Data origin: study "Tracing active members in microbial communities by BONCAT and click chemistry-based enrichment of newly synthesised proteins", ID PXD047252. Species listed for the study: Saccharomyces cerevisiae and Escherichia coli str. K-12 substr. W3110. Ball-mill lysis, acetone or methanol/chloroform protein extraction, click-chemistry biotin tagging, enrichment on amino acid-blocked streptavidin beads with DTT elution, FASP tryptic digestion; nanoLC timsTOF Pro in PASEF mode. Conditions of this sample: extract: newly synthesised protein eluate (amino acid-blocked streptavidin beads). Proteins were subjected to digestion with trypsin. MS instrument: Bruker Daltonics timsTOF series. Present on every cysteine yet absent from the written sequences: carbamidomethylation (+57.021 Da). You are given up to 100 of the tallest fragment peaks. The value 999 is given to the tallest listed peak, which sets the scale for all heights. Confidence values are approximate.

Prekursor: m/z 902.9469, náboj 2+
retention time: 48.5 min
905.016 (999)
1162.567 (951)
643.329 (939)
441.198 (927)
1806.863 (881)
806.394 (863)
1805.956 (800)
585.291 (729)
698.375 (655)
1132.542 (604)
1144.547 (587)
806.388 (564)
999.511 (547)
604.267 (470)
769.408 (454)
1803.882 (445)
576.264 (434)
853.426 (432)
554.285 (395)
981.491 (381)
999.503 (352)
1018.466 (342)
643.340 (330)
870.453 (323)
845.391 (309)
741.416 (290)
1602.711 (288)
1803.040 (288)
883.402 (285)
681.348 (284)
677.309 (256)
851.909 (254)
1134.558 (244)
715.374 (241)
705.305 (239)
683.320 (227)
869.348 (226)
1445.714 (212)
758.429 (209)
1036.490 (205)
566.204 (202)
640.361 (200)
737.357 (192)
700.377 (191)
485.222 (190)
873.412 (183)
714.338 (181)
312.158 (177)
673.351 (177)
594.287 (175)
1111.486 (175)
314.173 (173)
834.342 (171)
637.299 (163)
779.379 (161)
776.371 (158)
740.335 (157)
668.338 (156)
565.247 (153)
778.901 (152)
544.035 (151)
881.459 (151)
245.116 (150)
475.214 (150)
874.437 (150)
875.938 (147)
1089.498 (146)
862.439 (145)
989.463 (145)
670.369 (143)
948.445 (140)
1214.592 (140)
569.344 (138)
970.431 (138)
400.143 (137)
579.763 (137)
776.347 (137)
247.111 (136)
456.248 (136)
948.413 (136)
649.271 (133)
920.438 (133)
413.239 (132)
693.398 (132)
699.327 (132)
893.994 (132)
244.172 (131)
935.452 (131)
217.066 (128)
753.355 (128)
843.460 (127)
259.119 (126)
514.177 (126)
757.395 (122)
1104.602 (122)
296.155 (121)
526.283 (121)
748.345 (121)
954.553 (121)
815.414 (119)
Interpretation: EIVNEIATEYPDVELA
Confidence: very likely, 90%
Modifications: none | Elemental formula: C80H125N17O30 | Calculated monoisotopic mass: 1803.8778 Da | Error: +0.8 ppm | Share of listed intensity explained: 37% | Bond coverage: 7 of 15 | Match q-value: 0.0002 | Protein: 3-isopropylmalate dehydrogenase (leuB, P30125) | Organism: Escherichia coli | Precursor neutral mass: 1803.879 Da | Specificity: one end was not made by the enzyme | Residues whose order the peaks leave open: E1-N4, P11-A16
Fragment assignments: 1162.567 b10 | 643.329 y6 | 441.198 internal PDVE | 806.394 y7 | 585.291 b5 | 698.375 b6 | 1144.547 b10-H2O | 769.408 b7 | 853.426 b8-NH3 | 554.285 internal PDVEL | 981.491 b9-H2O | 999.503 b9 | 1018.466 y9-H2O | 870.453 b8 | 741.416 a7 | 681.348 b6-NH3 | 1036.490 y9 | 312.158 internal PDV | 314.173 y3-H2O | 1089.498 y10-H2O | 456.248 b4 | 413.239 y4-H2O | 935.452 y8